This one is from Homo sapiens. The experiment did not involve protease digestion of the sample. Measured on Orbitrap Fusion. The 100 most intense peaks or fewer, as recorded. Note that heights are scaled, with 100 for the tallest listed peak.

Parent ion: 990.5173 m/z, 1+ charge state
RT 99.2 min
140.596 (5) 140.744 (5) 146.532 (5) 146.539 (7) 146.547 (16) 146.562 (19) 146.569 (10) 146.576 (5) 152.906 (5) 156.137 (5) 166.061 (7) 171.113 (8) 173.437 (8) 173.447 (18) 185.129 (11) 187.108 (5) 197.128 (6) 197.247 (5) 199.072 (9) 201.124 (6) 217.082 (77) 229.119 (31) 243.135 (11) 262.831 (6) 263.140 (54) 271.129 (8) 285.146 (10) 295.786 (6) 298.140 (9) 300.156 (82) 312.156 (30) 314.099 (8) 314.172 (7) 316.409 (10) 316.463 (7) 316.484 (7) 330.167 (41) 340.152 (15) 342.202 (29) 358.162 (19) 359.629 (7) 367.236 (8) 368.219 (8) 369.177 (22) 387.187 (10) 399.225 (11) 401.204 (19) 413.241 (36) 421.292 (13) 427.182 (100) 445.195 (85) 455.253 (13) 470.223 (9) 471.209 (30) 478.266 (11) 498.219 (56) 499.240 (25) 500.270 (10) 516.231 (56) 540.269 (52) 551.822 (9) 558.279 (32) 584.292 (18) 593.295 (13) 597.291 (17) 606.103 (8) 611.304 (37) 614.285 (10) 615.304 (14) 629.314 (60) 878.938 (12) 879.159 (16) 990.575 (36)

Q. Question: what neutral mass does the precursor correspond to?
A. Multiplying (m/z − 1.00728) by 1 gives a neutral mass of 989.510 Da.

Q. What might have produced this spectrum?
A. SELDLAVPF, probability 99%

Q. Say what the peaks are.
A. b2 = 217.08 | y2 = 263.14 | internal-DLA = 300.16 | b3 = 330.17 | internal-ELD-H2O = 340.15 | internal-LDL = 342.20 | internal-ELD = 358.16 | internal-DLAV = 399.23 | internal-LDLA = 413.24 | b4-H2O = 427.18 | b4 = 445.20 | b5-H2O = 540.27 | b5 = 558.28 | b6-H2O = 611.30 | b6 = 629.31

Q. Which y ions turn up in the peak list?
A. y2.

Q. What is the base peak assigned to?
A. That's b4-H2O at m/z 427.182, in other words the first 4 residues (SELD), charge 1+ after loss of water.

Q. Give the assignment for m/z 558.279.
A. At m/z 558.279: b5, corresponding to the first 5 residues (SELDL), charge 1+.

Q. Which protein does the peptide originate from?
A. Nuclear migration protein nudC (NUDC, Q9Y266), residues 179 to 187.